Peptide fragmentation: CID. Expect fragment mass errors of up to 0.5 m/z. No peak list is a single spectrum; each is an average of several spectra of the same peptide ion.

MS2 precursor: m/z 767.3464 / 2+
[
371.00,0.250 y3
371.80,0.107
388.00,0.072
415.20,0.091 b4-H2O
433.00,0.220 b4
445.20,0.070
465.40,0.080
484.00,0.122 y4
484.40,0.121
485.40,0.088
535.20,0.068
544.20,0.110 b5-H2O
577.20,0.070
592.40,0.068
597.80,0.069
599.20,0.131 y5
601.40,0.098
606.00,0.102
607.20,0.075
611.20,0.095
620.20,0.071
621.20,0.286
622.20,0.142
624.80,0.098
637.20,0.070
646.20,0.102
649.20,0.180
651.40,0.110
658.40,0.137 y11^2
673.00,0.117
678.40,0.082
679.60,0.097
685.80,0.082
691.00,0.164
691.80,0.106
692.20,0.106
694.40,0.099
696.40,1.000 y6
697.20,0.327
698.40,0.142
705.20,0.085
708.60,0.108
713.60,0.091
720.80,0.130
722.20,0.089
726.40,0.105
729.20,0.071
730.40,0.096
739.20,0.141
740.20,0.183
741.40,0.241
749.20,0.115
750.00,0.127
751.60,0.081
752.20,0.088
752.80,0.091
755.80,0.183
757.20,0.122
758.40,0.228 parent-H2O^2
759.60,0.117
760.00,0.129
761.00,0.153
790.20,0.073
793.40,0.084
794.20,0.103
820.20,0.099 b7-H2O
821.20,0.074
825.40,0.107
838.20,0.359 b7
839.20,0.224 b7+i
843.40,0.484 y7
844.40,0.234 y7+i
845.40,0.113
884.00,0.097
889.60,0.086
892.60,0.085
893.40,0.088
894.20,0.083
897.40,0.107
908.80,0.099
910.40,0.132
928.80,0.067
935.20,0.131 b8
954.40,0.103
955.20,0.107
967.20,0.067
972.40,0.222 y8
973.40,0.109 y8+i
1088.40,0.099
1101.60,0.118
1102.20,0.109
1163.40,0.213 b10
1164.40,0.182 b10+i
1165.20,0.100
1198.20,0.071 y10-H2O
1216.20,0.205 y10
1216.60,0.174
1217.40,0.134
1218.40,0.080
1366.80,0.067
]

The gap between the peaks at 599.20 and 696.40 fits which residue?
The residue mass of proline (P) is 97.05, which matches the gap of 97.20.

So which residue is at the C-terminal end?
Histidine (H)

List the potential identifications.
1) FAVDEEFPDLSQH	almost certain

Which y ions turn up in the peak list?
y3, y4, y5, y6, y7, y8, y10 and y11.

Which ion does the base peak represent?
m/z 696.40: y6, the last 6 residues (PDLSQH), charge 1+.

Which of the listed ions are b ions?
b4, b7, b8 and b10.

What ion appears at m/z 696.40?
The peak at m/z 696.40 belongs to y6, i.e. the last 6 residues (PDLSQH), charge 1+.